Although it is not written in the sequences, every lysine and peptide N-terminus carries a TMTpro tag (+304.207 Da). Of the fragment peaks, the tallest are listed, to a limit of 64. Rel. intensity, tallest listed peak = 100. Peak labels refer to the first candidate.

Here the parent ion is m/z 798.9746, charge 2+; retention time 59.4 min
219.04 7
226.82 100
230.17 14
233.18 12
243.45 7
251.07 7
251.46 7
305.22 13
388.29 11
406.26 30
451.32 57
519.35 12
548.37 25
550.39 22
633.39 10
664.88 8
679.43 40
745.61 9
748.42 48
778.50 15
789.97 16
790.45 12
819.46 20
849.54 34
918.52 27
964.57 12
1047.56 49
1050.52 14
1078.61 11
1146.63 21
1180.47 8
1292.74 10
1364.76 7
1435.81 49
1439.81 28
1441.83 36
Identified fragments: 451.32 y1, 550.39 y2, 679.43 y3, 778.50 y4, 849.54 y5, 964.57 y6, 1078.61 y7, 406.26 b1, 519.35 b2, 633.39 b3, 748.42 b4, 819.46 b5, 918.52 b6, 1047.56 b7, 1146.63 b8, 789.97 prec-18(2+), 305.22 tag ion
Best hit: TLNDAVEVK (0.99)
Modified residues: only the fixed ones; Calculated mass: 1595.9380 Da; Mass error: -2.1 ppm; Cleavages seen: 8 of 8

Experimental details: The protease used was trypsin. Data were collected on Orbitrap Fusion Lumos.